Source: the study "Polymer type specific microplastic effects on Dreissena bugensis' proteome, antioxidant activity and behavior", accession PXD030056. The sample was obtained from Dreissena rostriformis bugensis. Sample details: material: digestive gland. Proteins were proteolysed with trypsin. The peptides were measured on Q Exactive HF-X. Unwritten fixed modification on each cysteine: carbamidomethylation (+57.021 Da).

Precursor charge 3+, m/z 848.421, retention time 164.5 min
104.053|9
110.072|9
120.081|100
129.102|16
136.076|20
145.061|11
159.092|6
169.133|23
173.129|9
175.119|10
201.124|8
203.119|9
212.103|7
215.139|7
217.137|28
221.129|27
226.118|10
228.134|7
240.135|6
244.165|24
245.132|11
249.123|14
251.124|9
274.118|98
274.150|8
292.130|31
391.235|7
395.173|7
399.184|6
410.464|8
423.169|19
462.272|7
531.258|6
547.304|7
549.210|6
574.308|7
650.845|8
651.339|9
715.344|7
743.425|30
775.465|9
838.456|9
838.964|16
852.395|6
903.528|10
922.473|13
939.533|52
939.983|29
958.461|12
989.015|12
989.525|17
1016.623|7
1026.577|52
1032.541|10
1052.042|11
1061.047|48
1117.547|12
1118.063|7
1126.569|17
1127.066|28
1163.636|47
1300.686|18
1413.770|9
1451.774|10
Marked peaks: 104.053 immonium M | 110.072 immonium H | 120.081 immonium F | 136.076 immonium Y | 145.061 b1 | 175.119 y1 | 274.118 b2-H2O | 274.150 y4++ | 292.130 b2 | 395.173 a3 | 423.169 b3 | 547.304 y4 | 549.210 b5-H2O | 650.845 y11++ | 743.425 y6 | 838.456 y14++ | 838.964 y14++ isotope | 939.533 y8 | 989.015 y17++ | 989.525 y17++ isotope | 1026.577 y9 | 1032.541 y18++ | 1052.042 y19-H2O++ | 1061.047 y19++ | 1117.547 y20-H2O++ | 1118.063 y20-NH3++ | 1126.569 y20++ | 1127.066 y20++ isotope | 1163.636 y10 | 1300.686 y11 | 1413.770 y12
Plausible peptides:
* [+43.0058]-TFMGSVSDYVLHHSPVPVLVCR, 0.90
Chemical formula: C113H175N31O32S2
Monoisotopic mass: 2542.2461 Da
Explained intensity: 66%
Bonds covered: 14 of 21
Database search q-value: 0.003